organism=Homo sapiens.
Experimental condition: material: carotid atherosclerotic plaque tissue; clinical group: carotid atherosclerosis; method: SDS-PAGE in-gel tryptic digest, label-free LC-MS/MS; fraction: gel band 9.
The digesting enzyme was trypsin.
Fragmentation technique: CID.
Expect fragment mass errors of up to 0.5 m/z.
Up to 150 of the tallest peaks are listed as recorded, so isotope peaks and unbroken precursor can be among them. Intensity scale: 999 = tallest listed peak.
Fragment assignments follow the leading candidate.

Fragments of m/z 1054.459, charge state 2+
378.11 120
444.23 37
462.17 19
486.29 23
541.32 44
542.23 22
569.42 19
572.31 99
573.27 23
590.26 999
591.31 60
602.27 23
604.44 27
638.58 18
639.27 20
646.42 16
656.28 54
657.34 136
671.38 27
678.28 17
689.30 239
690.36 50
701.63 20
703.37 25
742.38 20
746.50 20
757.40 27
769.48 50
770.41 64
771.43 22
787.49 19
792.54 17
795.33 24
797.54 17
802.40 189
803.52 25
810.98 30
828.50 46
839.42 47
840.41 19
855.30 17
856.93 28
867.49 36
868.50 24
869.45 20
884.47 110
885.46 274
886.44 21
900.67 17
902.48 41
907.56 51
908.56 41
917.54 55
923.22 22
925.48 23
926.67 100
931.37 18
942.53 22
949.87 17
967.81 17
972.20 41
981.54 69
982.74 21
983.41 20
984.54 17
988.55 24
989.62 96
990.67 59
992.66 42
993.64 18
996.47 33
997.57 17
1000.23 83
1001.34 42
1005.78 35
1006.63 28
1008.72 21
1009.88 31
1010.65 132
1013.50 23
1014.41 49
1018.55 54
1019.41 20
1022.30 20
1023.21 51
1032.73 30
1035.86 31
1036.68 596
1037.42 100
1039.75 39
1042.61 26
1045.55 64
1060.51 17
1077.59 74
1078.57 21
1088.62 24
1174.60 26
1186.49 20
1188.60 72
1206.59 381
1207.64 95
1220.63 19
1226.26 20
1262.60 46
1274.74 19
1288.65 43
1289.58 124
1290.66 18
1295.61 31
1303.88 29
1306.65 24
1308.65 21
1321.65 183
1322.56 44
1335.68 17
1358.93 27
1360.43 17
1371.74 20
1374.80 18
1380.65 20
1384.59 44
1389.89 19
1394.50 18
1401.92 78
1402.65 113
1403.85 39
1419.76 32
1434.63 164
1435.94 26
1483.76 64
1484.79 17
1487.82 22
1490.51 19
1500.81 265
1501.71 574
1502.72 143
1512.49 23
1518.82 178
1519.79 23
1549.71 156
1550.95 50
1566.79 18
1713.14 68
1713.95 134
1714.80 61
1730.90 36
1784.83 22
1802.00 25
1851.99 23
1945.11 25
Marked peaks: y3 at 378.11 | b4-H2O at 541.32 | y5-H2O at 572.31 | y5 at 590.26 | y5 isotope at 591.31 | b5-H2O at 656.28 | b5-NH3 at 657.34 | y6-H2O at 671.38 | y6 at 689.30 | y6 isotope at 690.36 | b6-H2O at 769.48 | b6-NH3 at 770.41 | b6-NH3 isotope at 771.43 | y7 at 802.40 | y7 isotope at 803.52 | b7-H2O at 884.47 | b7-NH3 at 885.46 | b7-NH3 isotope at 886.44 | b7 at 902.48 | y15²⁺ at 926.67 | b8-H2O at 1013.50 | b8-NH3 at 1014.41 | y9 at 1077.59 | y9 isotope at 1078.57 | b9-NH3 at 1174.60 | y10-H2O at 1188.60 | y10 at 1206.59 | y10 isotope at 1207.64 | b10-NH3 at 1289.58 | b10-NH3 isotope at 1290.66 | b10 at 1306.65 | y11 at 1321.65 | y11 isotope at 1322.56 | b11-NH3 at 1402.65 | b11-NH3 isotope at 1403.85 | b11 at 1419.76 | y12 at 1434.63 | b12-H2O at 1500.81 | b12-NH3 at 1501.71 | b12-NH3 isotope at 1502.72 | b12 at 1518.82 | b12 isotope at 1519.79 | y13 at 1549.71 | b14 at 1730.90 | b15-NH3 at 1784.83
Interpretation: QQC(pam)KDIDEC(cam)DIVPDAC(cam)K (confidence 80%)